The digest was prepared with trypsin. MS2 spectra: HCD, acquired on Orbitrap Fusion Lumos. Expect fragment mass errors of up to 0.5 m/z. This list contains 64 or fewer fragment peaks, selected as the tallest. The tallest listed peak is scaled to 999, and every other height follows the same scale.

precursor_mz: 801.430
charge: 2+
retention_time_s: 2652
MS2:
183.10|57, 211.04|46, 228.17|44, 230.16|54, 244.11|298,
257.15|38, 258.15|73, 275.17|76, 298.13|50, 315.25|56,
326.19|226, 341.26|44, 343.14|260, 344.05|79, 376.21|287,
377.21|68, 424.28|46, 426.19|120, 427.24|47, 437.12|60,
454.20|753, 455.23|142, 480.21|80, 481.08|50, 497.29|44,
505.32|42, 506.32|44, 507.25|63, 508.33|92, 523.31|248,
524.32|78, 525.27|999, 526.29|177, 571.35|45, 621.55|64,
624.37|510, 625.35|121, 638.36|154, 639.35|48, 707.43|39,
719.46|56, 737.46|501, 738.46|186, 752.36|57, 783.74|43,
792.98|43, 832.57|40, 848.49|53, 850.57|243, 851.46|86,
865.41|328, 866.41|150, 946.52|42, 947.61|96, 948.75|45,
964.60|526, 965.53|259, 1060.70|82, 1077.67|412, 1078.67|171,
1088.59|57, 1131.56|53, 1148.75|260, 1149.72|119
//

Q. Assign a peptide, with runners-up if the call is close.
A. [-17.0265]-QVDQALNILTFTQK 0.99

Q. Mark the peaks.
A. 275.17 y2 | 376.21 y3 | 523.31 y4 | 624.37 y5 | 737.46 y6 | 850.57 y7 | 964.60 y8 | 1077.67 y9 | 1148.75 y10 | 211.04 b2 | 326.19 b3 | 454.20 b4 | 525.27 b5 | 638.36 b6 | 752.36 b7 | 865.41 b8 | 257.15 y2-18 | 258.15 y2-17 | 505.32 y4-18 | 506.32 y4-17 | 719.46 y6-18 | 832.57 y7-18 | 946.52 y8-18 | 947.61 y8-17 | 1060.70 y9-17 | 437.12 b4-17 | 507.25 b5-18 | 508.33 b5-17 | 848.49 b8-17 | 183.10 a2 | 298.13 a3 | 497.29 a5 | 426.19 a4 or y7(2+) | 377.21 y3 iso1 | 455.23 b4 iso1 | 524.32 y4 iso1 | 526.29 b5 iso1 | 625.35 y5 iso1 | 639.35 b6 iso1 | 738.46 y6 iso1 | 851.46 y7 iso1 | 866.41 b8 iso1 | 948.75 y8-17 iso1 | 965.53 y8 iso1 | 1078.67 y9 iso1 | 1149.72 y10 iso1

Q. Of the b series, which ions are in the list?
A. b2, b3, b4, b5, b6, b7 and b8.

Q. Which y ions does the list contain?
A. y2, y3, y4, y5, y6, y7, y8, y9 and y10.